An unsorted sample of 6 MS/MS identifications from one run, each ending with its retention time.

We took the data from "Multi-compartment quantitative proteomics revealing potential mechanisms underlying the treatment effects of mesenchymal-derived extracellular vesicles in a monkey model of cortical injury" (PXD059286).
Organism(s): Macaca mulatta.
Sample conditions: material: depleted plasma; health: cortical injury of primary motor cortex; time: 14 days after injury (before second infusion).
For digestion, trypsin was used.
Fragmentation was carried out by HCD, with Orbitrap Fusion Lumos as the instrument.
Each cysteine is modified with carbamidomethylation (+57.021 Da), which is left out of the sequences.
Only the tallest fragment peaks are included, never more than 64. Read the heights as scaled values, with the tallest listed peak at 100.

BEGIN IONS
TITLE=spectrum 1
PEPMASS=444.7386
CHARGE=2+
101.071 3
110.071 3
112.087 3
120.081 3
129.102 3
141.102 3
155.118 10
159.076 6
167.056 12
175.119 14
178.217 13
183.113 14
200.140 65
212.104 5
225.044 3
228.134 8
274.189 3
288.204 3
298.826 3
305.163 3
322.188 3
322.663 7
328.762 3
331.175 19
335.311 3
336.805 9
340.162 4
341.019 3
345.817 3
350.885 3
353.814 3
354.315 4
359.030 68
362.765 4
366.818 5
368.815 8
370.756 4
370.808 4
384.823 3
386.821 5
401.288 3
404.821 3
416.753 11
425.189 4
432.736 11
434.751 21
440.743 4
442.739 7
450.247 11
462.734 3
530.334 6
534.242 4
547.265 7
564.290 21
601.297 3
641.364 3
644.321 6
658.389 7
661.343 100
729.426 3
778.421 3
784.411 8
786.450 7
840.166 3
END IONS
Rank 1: NLPNGAFR (prob. 99%)
Identified fragments: 112.09 = imm R-NH3 | 120.08 = imm F | 175.12 = y1 | 200.14 = a2 | 212.10 = int(PN) | 228.13 = b2 | 305.16 = y2-NH3 | 322.19 = y2 | 322.66 = y6-NH3 2+ | 331.18 = y6 2+ | 340.16 = int(PNGA) | 450.25 = y4 | 547.27 = y5-NH3 | 564.29 = y5 | 644.32 = y6-NH3 | 661.34 = y6
RT: 40.0 min

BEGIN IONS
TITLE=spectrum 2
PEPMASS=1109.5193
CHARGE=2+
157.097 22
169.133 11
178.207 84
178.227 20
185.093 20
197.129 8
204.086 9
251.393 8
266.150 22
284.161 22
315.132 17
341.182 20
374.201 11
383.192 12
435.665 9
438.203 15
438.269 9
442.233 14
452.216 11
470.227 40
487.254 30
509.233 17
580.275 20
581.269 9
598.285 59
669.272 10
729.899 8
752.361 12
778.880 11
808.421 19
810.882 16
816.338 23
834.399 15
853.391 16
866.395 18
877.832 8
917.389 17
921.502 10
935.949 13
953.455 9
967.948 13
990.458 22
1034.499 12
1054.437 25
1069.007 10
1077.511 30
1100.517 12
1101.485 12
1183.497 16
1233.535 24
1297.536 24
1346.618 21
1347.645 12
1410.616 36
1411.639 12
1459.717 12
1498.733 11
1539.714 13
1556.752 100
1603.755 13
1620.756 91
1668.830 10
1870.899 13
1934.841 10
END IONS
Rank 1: SPVGEQPILNEHTFCAGM(ox)SK (prob. 99%)
Identified fragments: 157.10 = a2 | 169.13 = int(PV-CO) | 185.09 = b2 | 197.13 = int(PV) | 266.15 = b3-H2O | 284.16 = b3 | 315.13 = int(GEQ) | 341.18 = b4 | 383.19 = int(PVGE) | 438.20 = y4 | 438.27 = int(PILN) | 442.23 = a5 | 452.22 = b5-H2O | 470.23 = b5 | 509.23 = y5 | 580.28 = b6-H2O | 598.29 = b6 | 669.27 = y6 | 778.88 = y14-CH4SO 2+ | 808.42 = b8 | 810.88 = y14 2+ | 816.34 = y7 | 853.39 = y8-CH4SO | 866.40 = y15-NH3 2+ | 917.39 = y8 | 921.50 = b9 | 935.95 = y17-CH4SO 2+ | 967.95 = y17 2+ | 1054.44 = y9 | 1100.52 = precursor-H2O 2+ | 1183.50 = y10 | 1233.54 = y11-CH4SO | 1297.54 = y11 | 1346.62 = y12-CH4SO | 1410.62 = y12 | 1556.75 = y14-CH4SO | 1620.76 = y14
RT: 64.4 min

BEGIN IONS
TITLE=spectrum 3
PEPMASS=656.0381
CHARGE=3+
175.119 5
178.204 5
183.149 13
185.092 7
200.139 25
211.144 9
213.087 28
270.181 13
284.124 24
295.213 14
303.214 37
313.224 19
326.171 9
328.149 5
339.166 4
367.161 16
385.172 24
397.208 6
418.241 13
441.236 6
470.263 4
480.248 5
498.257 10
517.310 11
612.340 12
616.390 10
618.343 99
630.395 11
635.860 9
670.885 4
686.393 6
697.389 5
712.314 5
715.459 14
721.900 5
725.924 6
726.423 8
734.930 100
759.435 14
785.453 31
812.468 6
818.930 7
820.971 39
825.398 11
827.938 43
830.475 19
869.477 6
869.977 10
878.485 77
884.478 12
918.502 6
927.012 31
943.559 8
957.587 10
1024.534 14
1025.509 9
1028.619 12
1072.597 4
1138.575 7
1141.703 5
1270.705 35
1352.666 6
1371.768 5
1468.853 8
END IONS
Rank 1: LPDATPTELAELVNKRAK (prob. 99%)
Identified fragments: 183.15 = a2 | 185.09 = int(PD-CO) | 200.14 = y2-H2O | 211.14 = b2 | 213.09 = int(PD) | 284.12 = int(PDA) | 326.17 = b3 | 328.15 = int(PTE) | 385.17 = int(PDAT) | 397.21 = b4 | 441.24 = int(PTEL) | 470.26 = a5 | 480.25 = b5-H2O | 498.26 = b5 | 616.39 = y5 | 618.34 = y17 3+ | 715.46 = y6 | 725.92 = y13-H2O 2+ | 726.42 = y13-NH3 2+ | 734.93 = y13 2+ | 785.45 = y14 2+ | 812.47 = y15-NH3 2+ | 820.97 = y15 2+ | 825.40 = b8 | 869.48 = y16-H2O 2+ | 869.98 = y16-NH3 2+ | 878.49 = y16 2+ | 918.50 = y17-NH3 2+ | 927.01 = y17 2+ | 957.59 = y8 | 1028.62 = y9 | 1138.58 = b11 | 1141.70 = y10 | 1468.85 = y13
RT: 83.1 min

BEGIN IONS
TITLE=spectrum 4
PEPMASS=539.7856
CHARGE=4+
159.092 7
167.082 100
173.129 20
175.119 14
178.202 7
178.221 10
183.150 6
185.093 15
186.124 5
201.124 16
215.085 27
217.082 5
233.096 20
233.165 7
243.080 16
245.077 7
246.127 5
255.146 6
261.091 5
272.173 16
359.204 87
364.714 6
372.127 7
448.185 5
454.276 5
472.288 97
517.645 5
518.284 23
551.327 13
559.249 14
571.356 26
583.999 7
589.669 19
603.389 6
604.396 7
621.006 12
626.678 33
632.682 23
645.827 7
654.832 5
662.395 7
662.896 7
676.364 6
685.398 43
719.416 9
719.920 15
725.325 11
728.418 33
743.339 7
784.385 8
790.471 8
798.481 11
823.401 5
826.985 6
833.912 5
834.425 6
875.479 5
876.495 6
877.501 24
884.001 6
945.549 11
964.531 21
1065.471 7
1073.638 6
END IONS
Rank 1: EMEDTLNHLKFLNVLSPR (prob. 99%)
Identified fragments: 167.08 = int(SP-H2O) | 173.13 = int(LS-CO) | 175.12 = y1 | 185.09 = int(SP) | 201.12 = int(LS) | 217.08 = int(DT) | 233.10 = a2 | 243.08 = b2-H2O | 245.08 = int(ED) | 255.15 = y2-NH3 | 261.09 = b2 | 272.17 = y2 | 359.20 = y3 | 372.13 = b3-H2O | 454.28 = y4-H2O | 472.29 = y4 | 517.65 = y13 3+ | 551.33 = y14 3+ | 571.36 = y5 | 589.67 = y15 3+ | 632.68 = y16 3+ | 662.40 = y11 2+ | 662.90 = y11 2+ M+1 | 676.36 = y17 3+ | 685.40 = y6 | 719.42 = y12 2+ | 719.92 = y12 2+ M+1 | 784.39 = b13-H2O 2+ | 798.48 = y7 | 833.91 = b14-H2O 2+ | 875.48 = y15-NH3 2+ | 884.00 = y15 2+ | 945.55 = y8 | 1065.47 = b9-H2O | 1073.64 = y9
RT: 117.7 min

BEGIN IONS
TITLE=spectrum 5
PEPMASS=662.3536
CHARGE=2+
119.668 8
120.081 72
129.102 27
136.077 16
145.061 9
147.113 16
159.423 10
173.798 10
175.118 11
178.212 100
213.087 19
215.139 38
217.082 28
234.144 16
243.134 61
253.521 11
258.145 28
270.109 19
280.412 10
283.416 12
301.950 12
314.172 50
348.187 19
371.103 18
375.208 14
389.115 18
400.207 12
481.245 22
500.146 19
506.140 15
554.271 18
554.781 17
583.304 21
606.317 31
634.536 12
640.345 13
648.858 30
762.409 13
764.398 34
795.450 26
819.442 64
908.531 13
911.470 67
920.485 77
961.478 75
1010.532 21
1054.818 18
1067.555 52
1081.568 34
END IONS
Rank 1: LEAVFTALMNSK (prob. 99%)
Identified fragments: 120.08 = imm F | 129.10 = y1-H2O | 147.11 = y1 | 215.14 = a2 | 234.14 = y2 | 243.13 = b2 | 314.17 = b3 | 348.19 = y3 | 764.40 = y7 | 911.47 = y8 | 1010.53 = y9 | 1081.57 = y10
RT: 113.2 min

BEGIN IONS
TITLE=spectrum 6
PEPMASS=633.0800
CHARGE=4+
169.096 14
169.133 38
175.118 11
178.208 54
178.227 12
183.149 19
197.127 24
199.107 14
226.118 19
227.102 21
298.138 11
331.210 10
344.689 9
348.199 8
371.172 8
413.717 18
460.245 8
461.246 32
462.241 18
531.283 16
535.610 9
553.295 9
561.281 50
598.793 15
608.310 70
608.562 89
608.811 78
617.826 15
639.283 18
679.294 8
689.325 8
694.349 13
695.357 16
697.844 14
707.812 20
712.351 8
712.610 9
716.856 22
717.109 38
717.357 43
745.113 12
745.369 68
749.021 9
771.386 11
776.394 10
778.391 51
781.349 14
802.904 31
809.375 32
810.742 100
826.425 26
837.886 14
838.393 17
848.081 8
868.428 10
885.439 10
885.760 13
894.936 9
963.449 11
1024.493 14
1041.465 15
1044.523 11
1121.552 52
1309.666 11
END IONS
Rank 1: VPVNERVMPICLPSKDYAEVGR (prob. 99%)
Identified fragments: 169.13 = a2 | 175.12 = y1 | 197.13 = b2 | 331.21 = y3 | 348.20 = b6 2+ | 371.17 = int(PIC) | 460.25 = y4 | 531.28 = y5 | 535.61 = y14 3+ | 561.28 = y10 2+ | 608.31 = y21 4+ | 608.56 = y21 4+ M+1 | 608.81 = y11-H2O 2+ | 617.83 = y11 2+ | 689.33 = y12-NH3 2+ | 694.35 = y6 | 697.84 = y12 2+ | 745.37 = y19 3+ | 778.39 = y20 3+ | 802.90 = y14 2+ | 809.38 = y7 | 810.74 = y21 3+ | 868.43 = y15 2+ | 1024.49 = y9 | 1121.55 = y10
RT: 82.3 min